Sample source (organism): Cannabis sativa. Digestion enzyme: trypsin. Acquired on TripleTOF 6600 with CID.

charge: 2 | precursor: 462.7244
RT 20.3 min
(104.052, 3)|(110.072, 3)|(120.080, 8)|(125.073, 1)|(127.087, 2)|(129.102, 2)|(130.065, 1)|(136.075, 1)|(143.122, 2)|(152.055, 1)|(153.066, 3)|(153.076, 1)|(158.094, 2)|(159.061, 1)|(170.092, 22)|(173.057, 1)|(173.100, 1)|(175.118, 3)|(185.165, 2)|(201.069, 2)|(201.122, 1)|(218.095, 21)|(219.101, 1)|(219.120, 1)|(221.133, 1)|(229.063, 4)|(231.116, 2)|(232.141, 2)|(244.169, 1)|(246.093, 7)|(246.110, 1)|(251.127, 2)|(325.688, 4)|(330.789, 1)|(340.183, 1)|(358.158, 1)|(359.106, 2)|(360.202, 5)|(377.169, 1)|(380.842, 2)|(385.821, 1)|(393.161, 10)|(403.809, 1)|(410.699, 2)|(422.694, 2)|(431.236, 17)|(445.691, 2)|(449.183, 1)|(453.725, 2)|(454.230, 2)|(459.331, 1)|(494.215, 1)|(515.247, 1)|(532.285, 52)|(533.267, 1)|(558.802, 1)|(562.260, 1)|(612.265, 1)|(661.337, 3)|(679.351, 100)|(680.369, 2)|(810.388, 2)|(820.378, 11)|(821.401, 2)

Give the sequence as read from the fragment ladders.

Precursor m/z 462.7244 at 2+ works out to 923.434 Da neutral mass.

For the y series, read from the C-terminus and start from water plus a proton (19.018):
y1 175.118: +156.100 = R
y2 232.141: +57.023 = G
y3 360.202: +128.061 = Q
y4 431.236: +71.034 = A
y5 532.285: +101.049 = T
y6 679.351: +147.066 = F
y7 810.388: +131.037 = M
Subtracting the last y ion from MH+: 114.05 = N

Here is the b series, read from the N-terminus and starting from a proton (1.007):
b2 246.093: +245.086 = possibly M + N
b3 393.161: +147.068 = F
b4 494.215: +101.054 = T

Calculated mass 923.428 Da; matched peptide NMFTAQGR.

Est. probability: 99%
Identified fragments: 104.052 immonium M | 120.080 immonium F | 158.094 y1-NH3 | 175.118 y1 | 218.095 a2 | 219.101 a2 isotope | 229.063 b2-NH3 | 232.141 y2 | 246.093 b2 | 340.183 y6++ | 360.202 y3 | 393.161 b3 | 431.236 y4 | 453.725 precursor-H2O++ | 494.215 b4 | 515.247 y5-NH3 | 532.285 y5 | 661.337 y6-H2O | 679.351 y6 | 810.388 y7